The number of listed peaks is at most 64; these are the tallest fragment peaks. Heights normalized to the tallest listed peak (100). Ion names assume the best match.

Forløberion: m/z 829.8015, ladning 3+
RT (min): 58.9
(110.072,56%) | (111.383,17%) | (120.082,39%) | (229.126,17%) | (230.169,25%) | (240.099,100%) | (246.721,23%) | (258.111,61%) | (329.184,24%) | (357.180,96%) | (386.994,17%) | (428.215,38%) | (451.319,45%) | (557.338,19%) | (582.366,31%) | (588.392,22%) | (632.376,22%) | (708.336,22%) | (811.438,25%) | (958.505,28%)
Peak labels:
451.319: y1 +K(tmtpro)
582.366: y2 +M
811.438: y4 +ND
958.505: y5 +F
258.111: b3 +(ac)-ASG
357.180: b4 +V
428.215: b5 +A
240.099: b3-H2O
329.184: a4
120.082: imm(F)
Proposed peptide: (ac)-ASGVAVSDGVIK(tmtpro)VFNDMK(tmtpro) [90%]
Elemental formula: C98[13C]14H185N23[15N]4O33S; Theoretical neutral mass: 2486.3700 Da; Error: +5.1 ppm; Explained intensity: 67%; Protein match: Cofilin-1 (Cfl1, P18760); Species: Mus musculus; Observed mass: 2486.383 Da; Order not fixed by the main ion series: A1-G3, V6-V13, N15-D16

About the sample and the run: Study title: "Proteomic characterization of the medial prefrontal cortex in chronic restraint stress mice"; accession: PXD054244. Species: Mus musculus. Experimental condition: material: medial prefrontal cortex. Protease used: trypsin. Measured on Orbitrap Fusion Lumos.